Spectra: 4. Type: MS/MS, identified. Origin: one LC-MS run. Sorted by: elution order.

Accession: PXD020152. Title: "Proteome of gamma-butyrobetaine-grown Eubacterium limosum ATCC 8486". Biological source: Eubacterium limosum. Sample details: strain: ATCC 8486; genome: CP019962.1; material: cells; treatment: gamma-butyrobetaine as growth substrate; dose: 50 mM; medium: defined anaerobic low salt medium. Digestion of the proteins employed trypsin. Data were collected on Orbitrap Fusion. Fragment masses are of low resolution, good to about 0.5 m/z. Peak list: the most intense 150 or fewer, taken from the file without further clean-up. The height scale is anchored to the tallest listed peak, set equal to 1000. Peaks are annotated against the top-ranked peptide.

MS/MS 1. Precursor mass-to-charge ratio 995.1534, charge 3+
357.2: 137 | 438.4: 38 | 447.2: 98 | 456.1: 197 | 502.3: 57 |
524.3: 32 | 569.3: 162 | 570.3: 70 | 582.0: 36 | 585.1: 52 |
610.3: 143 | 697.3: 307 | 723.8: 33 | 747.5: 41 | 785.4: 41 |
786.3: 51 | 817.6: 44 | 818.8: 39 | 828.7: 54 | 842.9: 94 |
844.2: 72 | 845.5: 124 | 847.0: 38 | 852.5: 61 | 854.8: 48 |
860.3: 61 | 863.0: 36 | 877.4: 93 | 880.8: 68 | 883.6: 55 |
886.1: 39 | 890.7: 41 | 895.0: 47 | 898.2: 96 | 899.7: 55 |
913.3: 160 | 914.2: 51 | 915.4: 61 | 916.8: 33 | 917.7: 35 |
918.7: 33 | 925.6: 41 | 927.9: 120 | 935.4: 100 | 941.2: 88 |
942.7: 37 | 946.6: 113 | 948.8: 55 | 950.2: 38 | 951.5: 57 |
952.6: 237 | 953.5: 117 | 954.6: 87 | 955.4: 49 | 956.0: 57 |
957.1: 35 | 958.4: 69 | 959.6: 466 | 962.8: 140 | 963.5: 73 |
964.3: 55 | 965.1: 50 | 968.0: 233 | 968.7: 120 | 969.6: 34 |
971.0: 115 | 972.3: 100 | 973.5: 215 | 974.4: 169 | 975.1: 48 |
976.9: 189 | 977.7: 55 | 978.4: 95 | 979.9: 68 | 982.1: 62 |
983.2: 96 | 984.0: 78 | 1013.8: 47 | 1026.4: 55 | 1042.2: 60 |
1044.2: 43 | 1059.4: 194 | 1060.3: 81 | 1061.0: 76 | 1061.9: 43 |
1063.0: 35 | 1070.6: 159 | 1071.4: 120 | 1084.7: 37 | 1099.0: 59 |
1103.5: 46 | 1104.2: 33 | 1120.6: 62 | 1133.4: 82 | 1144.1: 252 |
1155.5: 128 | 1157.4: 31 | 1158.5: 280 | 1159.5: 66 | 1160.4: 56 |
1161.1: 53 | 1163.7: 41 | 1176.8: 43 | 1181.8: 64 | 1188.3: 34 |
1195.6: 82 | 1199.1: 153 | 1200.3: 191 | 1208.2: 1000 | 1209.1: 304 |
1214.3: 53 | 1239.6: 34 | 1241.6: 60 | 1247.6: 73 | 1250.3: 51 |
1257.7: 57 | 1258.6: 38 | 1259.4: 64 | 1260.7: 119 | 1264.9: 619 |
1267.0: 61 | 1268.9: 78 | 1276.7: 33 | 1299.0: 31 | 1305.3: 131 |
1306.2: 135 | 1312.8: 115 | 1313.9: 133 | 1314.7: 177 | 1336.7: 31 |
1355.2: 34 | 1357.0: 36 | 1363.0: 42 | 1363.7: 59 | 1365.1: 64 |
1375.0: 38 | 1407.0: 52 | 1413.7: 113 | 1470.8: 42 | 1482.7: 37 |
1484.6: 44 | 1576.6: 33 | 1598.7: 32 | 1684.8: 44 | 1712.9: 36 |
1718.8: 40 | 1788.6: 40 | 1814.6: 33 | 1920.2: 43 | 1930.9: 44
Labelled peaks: [(447.2, "y4"), (610.3, "y5"), (697.3, "y6"), (915.4, "y8"), (972.3, "y9"), (1059.4, "y10"), (1158.5, "y11"), (895.0, "y17²⁺"), (952.6, "y18²⁺"), (1208.2, "y23²⁺"), (1264.9, "y24²⁺"), (1363.7, "y26²⁺"), (357.2, "b4"), (456.1, "b5"), (569.3, "b6"), (852.5, "b9"), (1195.6, "b12"), (1413.7, "b14"), (1484.6, "b15"), (1598.7, "b16"), (1712.9, "b17"), (913.3, "b18²⁺"), (962.8, "b19²⁺"), (1070.6, "b22²⁺"), (1144.1, "b23²⁺"), (1312.8, "b26²⁺"), (1199.1, "y23-H2O²⁺"), (1305.3, "y25-H2O²⁺"), (570.3, "b6+i"), (1060.3, "y10+i")]
Suggested sequence: DAAVVLPDADLDFAANNIVSGAFSYSGQR
Confidence: 99%
Modifications: none; Theoretical neutral mass: 2982.4359 Da

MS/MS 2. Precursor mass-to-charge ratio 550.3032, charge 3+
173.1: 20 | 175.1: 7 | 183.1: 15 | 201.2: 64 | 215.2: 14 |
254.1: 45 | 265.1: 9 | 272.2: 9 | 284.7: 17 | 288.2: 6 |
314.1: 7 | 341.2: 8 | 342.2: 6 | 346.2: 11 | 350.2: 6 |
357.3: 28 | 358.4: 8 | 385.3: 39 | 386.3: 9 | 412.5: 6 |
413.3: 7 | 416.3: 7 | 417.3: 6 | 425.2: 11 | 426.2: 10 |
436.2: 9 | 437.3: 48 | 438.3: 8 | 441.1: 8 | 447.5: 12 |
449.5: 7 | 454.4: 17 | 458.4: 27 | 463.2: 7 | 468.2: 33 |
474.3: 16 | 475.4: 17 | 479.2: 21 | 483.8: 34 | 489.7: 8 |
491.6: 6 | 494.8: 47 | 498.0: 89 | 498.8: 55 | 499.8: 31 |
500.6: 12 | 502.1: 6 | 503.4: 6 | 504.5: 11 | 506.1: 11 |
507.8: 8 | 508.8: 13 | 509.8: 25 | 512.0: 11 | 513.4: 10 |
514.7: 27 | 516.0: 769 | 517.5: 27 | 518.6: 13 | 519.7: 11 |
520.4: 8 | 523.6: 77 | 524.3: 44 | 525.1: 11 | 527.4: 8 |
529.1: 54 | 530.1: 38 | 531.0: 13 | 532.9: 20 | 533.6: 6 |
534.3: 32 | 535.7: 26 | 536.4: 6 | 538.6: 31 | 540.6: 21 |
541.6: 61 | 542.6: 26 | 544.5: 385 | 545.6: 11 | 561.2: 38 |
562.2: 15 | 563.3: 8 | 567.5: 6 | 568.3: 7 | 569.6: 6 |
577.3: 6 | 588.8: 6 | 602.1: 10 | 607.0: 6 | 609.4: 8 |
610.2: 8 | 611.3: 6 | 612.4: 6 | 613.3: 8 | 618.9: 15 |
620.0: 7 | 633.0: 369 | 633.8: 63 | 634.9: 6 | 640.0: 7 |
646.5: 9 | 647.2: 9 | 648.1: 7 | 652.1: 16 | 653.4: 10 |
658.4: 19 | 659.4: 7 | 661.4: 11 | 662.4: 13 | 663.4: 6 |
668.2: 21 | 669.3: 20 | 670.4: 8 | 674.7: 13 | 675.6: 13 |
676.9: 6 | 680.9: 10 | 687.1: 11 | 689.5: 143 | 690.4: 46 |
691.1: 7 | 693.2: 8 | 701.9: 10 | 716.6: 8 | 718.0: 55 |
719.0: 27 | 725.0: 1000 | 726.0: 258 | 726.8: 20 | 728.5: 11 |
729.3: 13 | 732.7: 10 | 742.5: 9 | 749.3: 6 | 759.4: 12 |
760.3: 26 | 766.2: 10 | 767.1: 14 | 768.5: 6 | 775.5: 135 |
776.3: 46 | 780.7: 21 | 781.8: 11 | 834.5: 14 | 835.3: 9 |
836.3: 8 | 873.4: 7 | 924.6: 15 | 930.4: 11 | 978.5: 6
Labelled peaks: [(437.3, "y8²⁺"), (494.8, "y9²⁺"), (633.0, "y11²⁺"), (689.5, "y12²⁺"), (725.0, "y13²⁺"), (775.5, "y14²⁺"), (201.2, "b2"), (385.3, "b4"), (254.1, "b3-H2O"), (173.1, "a2"), (544.5, "precursor-H2O³⁺"), (386.3, "b4+i")]
Suggested sequence: VTAIYLDGSSEPLKR
Confidence: 99%
Modifications: none; Theoretical neutral mass: 1647.8832 Da

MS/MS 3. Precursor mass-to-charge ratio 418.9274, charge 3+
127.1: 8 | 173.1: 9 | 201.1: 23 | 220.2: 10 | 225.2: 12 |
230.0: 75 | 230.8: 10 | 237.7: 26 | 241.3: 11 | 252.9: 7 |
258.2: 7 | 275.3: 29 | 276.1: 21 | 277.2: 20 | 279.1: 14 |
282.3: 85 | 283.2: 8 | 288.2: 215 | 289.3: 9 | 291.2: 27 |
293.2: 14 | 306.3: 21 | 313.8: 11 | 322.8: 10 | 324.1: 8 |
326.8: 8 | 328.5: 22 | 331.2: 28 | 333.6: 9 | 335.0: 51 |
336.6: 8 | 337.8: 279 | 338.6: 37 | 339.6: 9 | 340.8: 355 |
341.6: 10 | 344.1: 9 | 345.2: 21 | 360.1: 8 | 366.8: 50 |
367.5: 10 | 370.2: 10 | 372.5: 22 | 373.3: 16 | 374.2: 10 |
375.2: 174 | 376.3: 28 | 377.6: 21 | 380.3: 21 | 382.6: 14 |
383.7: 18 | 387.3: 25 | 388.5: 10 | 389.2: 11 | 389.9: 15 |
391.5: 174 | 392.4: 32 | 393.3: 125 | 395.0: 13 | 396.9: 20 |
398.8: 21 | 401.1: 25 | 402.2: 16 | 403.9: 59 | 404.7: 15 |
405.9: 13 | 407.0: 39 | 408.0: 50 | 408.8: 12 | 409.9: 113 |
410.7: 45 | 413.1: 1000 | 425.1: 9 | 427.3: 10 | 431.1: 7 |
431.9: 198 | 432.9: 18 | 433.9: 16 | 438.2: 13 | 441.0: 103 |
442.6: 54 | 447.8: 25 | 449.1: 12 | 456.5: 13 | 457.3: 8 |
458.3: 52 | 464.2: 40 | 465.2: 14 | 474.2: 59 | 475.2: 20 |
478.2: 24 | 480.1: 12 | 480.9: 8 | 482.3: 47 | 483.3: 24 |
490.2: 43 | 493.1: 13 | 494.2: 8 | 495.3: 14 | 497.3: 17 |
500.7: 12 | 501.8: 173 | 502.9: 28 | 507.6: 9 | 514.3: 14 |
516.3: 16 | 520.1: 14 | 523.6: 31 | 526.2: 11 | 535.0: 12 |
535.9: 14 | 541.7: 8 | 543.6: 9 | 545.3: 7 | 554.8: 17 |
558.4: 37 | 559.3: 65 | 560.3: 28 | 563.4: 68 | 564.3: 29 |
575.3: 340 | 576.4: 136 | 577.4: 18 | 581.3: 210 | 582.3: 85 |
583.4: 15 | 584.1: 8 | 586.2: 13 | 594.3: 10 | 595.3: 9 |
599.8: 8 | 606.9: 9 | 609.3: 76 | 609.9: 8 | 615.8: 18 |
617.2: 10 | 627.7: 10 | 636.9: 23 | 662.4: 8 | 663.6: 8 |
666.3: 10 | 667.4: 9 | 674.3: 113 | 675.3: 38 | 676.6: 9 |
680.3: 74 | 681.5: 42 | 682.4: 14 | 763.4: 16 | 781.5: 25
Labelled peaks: [(375.2, "y3"), (474.2, "y4"), (575.3, "y5"), (288.2, "y5²⁺"), (674.3, "y6"), (337.8, "y6²⁺"), (387.3, "y7²⁺"), (482.3, "b5"), (581.3, "b6"), (680.3, "b7"), (340.8, "b7²⁺"), (781.5, "b8"), (391.5, "b8²⁺"), (441.0, "b9²⁺"), (464.2, "b5-H2O"), (282.3, "b6-H2O²⁺"), (431.9, "b9-H2O²⁺"), (413.1, "precursor-H2O³⁺"), (376.3, "y3+i"), (465.2, "b5-H2O+i"), (475.2, "y4+i"), (576.4, "y5+i"), (582.3, "b6+i"), (675.3, "y6+i"), (681.5, "b7+i")]
Suggested sequence: APVLTVVTVVEK
Confidence: 99%
Modifications: none; Theoretical neutral mass: 1253.7595 Da

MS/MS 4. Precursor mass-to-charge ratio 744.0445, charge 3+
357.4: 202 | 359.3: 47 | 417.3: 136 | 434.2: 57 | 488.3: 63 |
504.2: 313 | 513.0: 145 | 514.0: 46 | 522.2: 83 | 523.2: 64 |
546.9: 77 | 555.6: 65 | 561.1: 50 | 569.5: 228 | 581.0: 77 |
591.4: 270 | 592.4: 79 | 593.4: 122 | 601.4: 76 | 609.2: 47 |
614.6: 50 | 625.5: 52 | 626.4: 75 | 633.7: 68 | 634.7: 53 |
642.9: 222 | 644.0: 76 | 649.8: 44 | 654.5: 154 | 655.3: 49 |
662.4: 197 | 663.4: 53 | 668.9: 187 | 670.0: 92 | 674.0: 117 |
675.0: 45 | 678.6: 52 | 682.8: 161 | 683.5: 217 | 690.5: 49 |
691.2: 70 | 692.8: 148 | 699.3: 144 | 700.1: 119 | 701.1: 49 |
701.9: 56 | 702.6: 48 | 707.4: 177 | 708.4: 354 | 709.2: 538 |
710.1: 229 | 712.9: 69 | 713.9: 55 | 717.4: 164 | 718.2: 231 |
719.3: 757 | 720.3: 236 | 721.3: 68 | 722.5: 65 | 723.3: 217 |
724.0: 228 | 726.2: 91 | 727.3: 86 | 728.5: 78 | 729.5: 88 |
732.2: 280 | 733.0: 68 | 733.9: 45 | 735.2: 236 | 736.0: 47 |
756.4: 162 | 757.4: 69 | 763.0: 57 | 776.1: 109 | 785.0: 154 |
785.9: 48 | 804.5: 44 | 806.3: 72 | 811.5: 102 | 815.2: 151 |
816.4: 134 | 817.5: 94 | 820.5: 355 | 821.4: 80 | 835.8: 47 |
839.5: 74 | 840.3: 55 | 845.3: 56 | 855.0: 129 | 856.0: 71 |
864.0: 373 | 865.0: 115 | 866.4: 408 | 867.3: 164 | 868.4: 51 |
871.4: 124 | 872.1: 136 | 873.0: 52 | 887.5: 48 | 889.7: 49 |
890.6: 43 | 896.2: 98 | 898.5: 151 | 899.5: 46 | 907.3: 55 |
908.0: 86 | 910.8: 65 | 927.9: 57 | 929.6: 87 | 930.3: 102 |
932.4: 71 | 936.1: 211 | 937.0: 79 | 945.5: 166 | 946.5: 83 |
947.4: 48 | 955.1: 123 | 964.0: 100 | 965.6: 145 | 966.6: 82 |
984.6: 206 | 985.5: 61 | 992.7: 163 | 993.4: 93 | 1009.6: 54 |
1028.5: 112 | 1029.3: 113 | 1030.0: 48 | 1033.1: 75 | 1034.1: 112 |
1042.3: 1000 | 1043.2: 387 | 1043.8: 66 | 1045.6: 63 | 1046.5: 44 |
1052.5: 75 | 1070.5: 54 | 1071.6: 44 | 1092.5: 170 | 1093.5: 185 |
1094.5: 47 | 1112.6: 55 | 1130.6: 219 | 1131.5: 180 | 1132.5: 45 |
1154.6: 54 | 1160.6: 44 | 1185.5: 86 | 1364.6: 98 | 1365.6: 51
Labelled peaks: [(417.3, "y3"), (504.2, "y4"), (591.4, "y5"), (662.4, "y6"), (719.3, "y7"), (866.4, "y8"), (1070.5, "y10"), (1185.5, "y11"), (593.4, "y11²⁺"), (649.8, "y12²⁺"), (927.9, "y17²⁺"), (984.6, "y18²⁺"), (1034.1, "y19²⁺"), (932.4, "b8"), (1045.6, "b9"), (1160.6, "b10"), (1364.6, "b12"), (682.8, "b12²⁺"), (756.4, "b13²⁺"), (785.0, "b14²⁺"), (820.5, "b15²⁺"), (864.0, "b16²⁺"), (964.0, "b18²⁺"), (811.5, "b15-H2O²⁺"), (855.0, "b16-H2O²⁺"), (898.5, "b17-H2O²⁺"), (1028.5, "b19²⁺ or b9-NH3"), (592.4, "y5+i"), (663.4, "y6+i"), (720.3, "y7+i"), (867.3, "y8+i"), (1046.5, "b9+i"), (1071.6, "y10+i"), (1365.6, "b12+i")]
Suggested sequence: YVIDRIDGIDGFFGASSIER
Confidence: 99%
Modifications: none; Theoretical neutral mass: 2229.1066 Da; Source protein: Phosphoenolpyruvate hydrolase family protein (B2M23_05605, A0AAC9QSX3); Residues: 238-257